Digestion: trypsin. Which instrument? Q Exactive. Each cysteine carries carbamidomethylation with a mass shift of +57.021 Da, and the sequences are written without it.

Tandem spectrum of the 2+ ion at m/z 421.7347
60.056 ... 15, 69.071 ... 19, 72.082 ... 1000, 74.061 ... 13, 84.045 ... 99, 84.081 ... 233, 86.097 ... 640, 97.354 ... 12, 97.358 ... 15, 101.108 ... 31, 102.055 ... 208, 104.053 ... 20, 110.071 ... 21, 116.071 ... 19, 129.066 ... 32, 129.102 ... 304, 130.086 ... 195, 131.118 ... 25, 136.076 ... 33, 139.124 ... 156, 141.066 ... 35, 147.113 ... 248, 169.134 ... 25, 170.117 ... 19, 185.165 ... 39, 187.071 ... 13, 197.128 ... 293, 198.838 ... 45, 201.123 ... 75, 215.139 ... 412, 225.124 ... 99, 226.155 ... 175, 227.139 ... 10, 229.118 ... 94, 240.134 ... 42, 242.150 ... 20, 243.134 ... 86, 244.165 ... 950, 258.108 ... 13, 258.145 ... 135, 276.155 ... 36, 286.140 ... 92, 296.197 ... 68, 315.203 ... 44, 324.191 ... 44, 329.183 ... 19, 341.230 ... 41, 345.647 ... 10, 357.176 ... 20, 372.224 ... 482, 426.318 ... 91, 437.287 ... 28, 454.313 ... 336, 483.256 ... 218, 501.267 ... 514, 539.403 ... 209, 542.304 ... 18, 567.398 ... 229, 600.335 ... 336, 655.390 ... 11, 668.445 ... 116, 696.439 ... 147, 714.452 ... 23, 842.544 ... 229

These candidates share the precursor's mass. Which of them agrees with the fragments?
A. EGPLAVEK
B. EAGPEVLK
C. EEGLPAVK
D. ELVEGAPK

Pick D, ELVEGAPK.

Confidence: 99%
Annotation: 72.082 = imm V; 244.165 = y2; 86.097 = imm L/I; 501.267 = y5; 372.224 = y4; 215.139 = a2; 600.335 = y6; 129.102 = y1-H2O; 147.113 = y1; 84.081 = imm K-NH3; 483.256 = y5-H2O; 102.055 = a1; 130.086 = y1-NH3; 226.155 = y2-H2O; 84.045 = imm E-H2O; 225.124 = b2-H2O; 229.118 = internal-VE; 286.140 = internal-VEG; 243.134 = b2; 201.123 = internal-VE-CO; 315.203 = y3; 324.191 = b3-H2O; 129.066 = internal-GA; 101.108 = imm K; 357.176 = internal-VEGA; 187.071 = internal-EG; 258.108 = internal-EGA; 227.139 = y2-NH3